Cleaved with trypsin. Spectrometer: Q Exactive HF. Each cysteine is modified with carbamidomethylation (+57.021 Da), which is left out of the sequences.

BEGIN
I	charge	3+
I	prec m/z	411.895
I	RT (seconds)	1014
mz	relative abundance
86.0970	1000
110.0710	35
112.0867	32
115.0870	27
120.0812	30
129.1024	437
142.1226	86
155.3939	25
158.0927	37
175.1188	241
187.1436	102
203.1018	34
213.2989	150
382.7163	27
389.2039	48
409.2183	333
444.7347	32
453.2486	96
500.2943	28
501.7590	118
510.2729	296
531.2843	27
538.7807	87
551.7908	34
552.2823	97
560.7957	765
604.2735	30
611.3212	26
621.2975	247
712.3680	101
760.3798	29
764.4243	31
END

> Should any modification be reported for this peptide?
The answer is no.

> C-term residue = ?
R, arginine.

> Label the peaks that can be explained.
  175.1188 y(1)
  409.2183 y(3)
  621.2975 y(5)
  389.2039 y(6)++
  453.2486 y(7)++
  510.2729 y(8)++
  560.7957 y(9)++
  158.0927 y(1)-NH3
  604.2735 y(5)-NH3
  760.3798 y(6)-NH3
  444.7347 y(7)-NH3++
  501.7590 y(8)-NH3++
  551.7908 y(9)-H2O++
  552.2823 y(9)-NH3++
  187.1436 a(2)
  500.2943 internal TNKR
  86.0970 immonium L/I
  112.0867 immonium R-NH3
  120.0812 immonium F

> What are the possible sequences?
  ITNKRPDSFR (prob. 0.99)

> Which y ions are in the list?
y1, y3, y5, y6, y7, y8 and y9.